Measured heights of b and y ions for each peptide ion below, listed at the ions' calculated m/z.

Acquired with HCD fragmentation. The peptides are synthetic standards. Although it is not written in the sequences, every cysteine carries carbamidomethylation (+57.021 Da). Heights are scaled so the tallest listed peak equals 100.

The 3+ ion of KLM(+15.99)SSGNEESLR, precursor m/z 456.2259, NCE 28
  175.119 | 17 <y1>
  188.121 | 2 <y3(2+)>
  242.186 | 4 <b2>
  288.203 | 16 <y2>
  317.164 | 2 <y5(2+)>
  367.679 | 3 <b7(2+)>
  374.185 | 2 <y6(2+)>
  375.235 | 100 <y3>
  389.222 | 18 <b3>
  432.200 | 9 <b8(2+)>
  476.254 | 5 <b4>
  504.278 | 53 <y4>
  563.286 | 8 <b5>
  620.307 | 18 <b6>
  633.320 | 24 <y5>
  734.350 | 22 <b7>
  747.363 | 3 <y6>
  804.385 | 2 <y7>
  863.393 | 9 <b8>

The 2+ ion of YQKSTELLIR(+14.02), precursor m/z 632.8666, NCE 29
  189.135 | 12 <y1>
  292.129 | 47 <b2>
  302.219 | 5 <y2>
  415.303 | 5 <y3>
  420.224 | 4 <b3>
  487.306 | 61 <y8(2+)>
  507.256 | 7 <b4>
  528.387 | 11 <y4>
  551.335 | 10 <y9(2+)>
  657.429 | 10 <y5>
  758.477 | 27 <y6>
  845.509 | 100 <y7>
  850.430 | 1 <b7>
  963.515 | 1 <b8>
  973.604 | 97 <y8>

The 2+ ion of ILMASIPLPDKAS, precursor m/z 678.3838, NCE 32
  177.087 | 1 <y2>
  227.175 | 57 <b2>
  305.182 | 10 <y3>
  358.216 | 15 <b3>
  364.203 | 1 <y7(2+)>
  420.209 | 3 <y4>
  429.253 | 7 <b4>
  516.285 | 11 <b5>
  517.262 | 85 <y5>
  629.369 | 2 <b6>
  630.346 | 6 <y6>
  726.422 | 2 <b7>
  727.398 | 100 <y7>
  840.483 | 10 <y8>
  927.515 | 13 <y9>
  998.552 | 15 <y10>
  1129.592 | 23 <y11>
  1242.676 | 3 <y12>